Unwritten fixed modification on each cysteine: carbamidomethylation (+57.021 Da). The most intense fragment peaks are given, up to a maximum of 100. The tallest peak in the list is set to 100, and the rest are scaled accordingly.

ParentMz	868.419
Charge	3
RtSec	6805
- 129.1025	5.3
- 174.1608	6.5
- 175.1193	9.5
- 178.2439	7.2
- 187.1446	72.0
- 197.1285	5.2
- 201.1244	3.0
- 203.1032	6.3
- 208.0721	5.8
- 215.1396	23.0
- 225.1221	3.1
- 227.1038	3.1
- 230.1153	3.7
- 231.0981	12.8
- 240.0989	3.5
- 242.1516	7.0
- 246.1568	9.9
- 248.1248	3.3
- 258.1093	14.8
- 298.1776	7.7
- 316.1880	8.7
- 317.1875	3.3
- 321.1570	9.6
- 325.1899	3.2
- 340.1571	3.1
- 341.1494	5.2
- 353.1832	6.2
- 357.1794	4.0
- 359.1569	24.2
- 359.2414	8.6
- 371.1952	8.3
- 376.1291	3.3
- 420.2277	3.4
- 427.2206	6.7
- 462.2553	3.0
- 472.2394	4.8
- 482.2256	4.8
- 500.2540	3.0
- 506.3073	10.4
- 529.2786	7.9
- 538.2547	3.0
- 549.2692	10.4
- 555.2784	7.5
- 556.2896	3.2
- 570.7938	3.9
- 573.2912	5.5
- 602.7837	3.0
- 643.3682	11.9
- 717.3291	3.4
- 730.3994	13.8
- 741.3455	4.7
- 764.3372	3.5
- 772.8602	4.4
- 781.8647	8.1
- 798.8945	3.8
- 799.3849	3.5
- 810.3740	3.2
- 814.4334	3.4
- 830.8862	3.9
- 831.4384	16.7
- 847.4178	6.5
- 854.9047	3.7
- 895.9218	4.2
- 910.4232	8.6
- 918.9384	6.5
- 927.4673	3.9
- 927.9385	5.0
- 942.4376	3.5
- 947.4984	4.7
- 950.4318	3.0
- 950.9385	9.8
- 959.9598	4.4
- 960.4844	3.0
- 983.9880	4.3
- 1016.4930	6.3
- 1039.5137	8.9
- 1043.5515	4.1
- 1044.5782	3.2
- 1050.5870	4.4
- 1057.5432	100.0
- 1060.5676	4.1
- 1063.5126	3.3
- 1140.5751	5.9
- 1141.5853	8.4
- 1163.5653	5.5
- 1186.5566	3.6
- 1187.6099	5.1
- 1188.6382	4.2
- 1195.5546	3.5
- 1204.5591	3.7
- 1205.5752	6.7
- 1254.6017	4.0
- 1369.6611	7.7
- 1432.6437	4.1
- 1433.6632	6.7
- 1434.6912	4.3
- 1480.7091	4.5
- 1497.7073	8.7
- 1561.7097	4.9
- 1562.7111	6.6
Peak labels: y1 +R 175.1193, y2 +A 246.1568, y3 +L 359.2414, y4 +F 506.3073, y5 +H 643.3682, y6 +S 730.3994, y7 +T 831.4384, y8 +E 960.4844, y9 +P 1057.5432, y9^2+ 529.2786, y10 +M[+15.9949] 1204.5591, y10^2+ 602.7837, y12 +NN 1432.6437, y13 +E 1561.7097, y14^2+ +V 830.8862, b2 +TI 215.1396, b3 +T 316.1880, b5 +EQ 573.2912, b7 +IQ 814.4334, y8-NH3^2+ 472.2394, y10-CH4SO 1140.5751, y10-H2O 1186.5566, y10-CH4SO^2+ 570.7938, y13-CH4SO 1497.7073, y14-CH4SO^2+ 798.8945, y16-H2O^2+ 950.4318, y16-NH3^2+ 950.9385, b2-H2O 197.1285, b3-H2O 298.1776, b4-H2O 427.2206, b5-H2O 555.2784, a2 187.1446, TE-CO internal 203.1032, PE internal 227.1038, EQ-CO internal 230.1153, TE internal 231.0981, EQ-H2O internal 240.0989, QI internal 242.1516, EQ internal 258.1093, EQI-H2O internal 353.1832, QEV internal 357.1794, TEQ internal 359.1569, EQI internal 371.1952, NNM[+15.9949] internal 376.1291, y10-CH4SO iso1 1141.5853, y13 iso1 1562.7111
Sequence: TITEQIQEVENNM[+15.9949]PETSHFLAR
Conf.: 0.99
Modifications: oxidation on M13
Molecular formula: C110H175N31O40S
Monoisotopic mass: 2602.2333 Da
Matched intensity: 66%
Bonds covered: 17 of 21
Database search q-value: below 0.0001
Protein match: Vitellogenin-2 (vit-2, P05690)
Location: 338-359
Organism: Caenorhabditis elegans

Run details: Species of origin: Caenorhabditis elegans. Recorded for this sample: material: whole body; genotype: wild type; treatment: Escherichia coli OP50 (control); time: 12 h post L4 (young adult); medium: peptone-free medium plates. Proteins were digested with trypsin. Mass spectrometer Orbitrap Fusion Lumos, fragmentation HCD.